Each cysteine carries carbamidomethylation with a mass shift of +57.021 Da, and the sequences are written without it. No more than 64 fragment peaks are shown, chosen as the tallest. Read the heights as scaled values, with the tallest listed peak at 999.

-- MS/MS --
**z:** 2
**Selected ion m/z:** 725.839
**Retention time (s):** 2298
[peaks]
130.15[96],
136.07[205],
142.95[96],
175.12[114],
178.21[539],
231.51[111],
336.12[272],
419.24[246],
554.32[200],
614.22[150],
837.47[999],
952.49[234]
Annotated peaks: {"y1 +R": 175.12, "y3 +HK[GG]": 554.32, "y6 +PSV": 837.47, "y6^2+": 419.24, "y7 +D": 952.49, "b3 +YGD": 336.12, "imm Y": 136.07}
Call: YGDYDPSVHK[GG]R (confidence 0.99)
Chemical formula: C63H91N19O21
Calculated mass: 1449.6637 Da
Share of listed intensity explained: 70%
Bonds covered: 5 of 10
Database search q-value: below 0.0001
Organism: Homo sapiens
Order taken from the database: Y1-D3, P6-V8, H9-K10

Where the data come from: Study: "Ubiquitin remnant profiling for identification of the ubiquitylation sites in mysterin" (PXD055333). The biological source of the sample is Homo sapiens. Sample conditions: strain: HEK293T; material: cells; genotype: mysterin RING finger and ATPase mutant (H4014N/K2426A/K2775A) overexpression; extract: K-ε-GG ubiquitin remnant peptide enrichment. Protease: trypsin. Fragment spectra were generated by HCD and measured on Orbitrap Fusion Lumos.